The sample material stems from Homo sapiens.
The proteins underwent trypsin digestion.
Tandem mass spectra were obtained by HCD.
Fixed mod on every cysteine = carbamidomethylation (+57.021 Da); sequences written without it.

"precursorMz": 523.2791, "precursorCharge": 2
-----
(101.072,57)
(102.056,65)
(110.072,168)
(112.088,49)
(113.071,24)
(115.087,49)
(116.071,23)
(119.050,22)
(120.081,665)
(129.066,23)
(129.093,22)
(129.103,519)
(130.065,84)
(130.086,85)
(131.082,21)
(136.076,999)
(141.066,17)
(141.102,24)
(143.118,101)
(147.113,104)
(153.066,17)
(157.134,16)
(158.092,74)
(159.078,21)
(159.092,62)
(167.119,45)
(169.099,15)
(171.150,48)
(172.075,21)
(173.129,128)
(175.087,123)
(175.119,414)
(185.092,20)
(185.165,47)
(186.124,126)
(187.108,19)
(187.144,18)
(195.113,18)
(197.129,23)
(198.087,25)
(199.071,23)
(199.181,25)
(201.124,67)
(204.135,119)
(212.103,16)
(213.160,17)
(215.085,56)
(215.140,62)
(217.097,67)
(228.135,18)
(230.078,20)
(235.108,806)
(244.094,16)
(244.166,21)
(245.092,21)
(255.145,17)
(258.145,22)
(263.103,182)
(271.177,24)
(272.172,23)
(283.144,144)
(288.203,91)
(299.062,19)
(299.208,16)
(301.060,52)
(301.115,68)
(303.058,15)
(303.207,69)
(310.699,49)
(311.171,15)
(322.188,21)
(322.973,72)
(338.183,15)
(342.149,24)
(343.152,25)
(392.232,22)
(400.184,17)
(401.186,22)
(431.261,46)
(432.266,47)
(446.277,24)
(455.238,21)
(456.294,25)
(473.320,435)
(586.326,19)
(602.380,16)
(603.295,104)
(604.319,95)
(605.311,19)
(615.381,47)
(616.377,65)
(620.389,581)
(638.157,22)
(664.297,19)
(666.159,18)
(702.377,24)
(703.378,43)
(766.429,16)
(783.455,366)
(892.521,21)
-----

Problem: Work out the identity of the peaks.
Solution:
* 175.119 = y1
* 288.203 = y2
* 473.320 = y4
* 620.389 = y5
* 310.699 = y5 2+
* 783.455 = y6
* 392.232 = y6 2+
* 263.103 = b2
* 158.092 = y1-NH3
* 271.177 = y2-NH3
* 456.294 = y4-NH3
* 766.429 = y6-NH3
* 245.092 = b2-H2O
* 235.108 = a2
* 186.124 = internal GK
* 299.208 = internal GKL
* 446.277 = internal FGKL
* 112.088 = imm. R-NH3
* 120.081 = imm. F
* 136.076 = imm. Y

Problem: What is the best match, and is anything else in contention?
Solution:
1) DFYFGKLR, fairly confident, 95%

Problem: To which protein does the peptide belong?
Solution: Microtubule-associated protein RP/EB family member 1 (MAPRE1, Q15691), residues 215 to 222 (not unique: other genes encoding it, 1).

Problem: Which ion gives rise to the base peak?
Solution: The peak at m/z 136.076 is the ion imm. Y, which here means the immonium ion of tyrosine.

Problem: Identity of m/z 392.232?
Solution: m/z: 392.232 | Ion: y6 2+ | Description: the last 6 residues (YFGKLR), charge 2+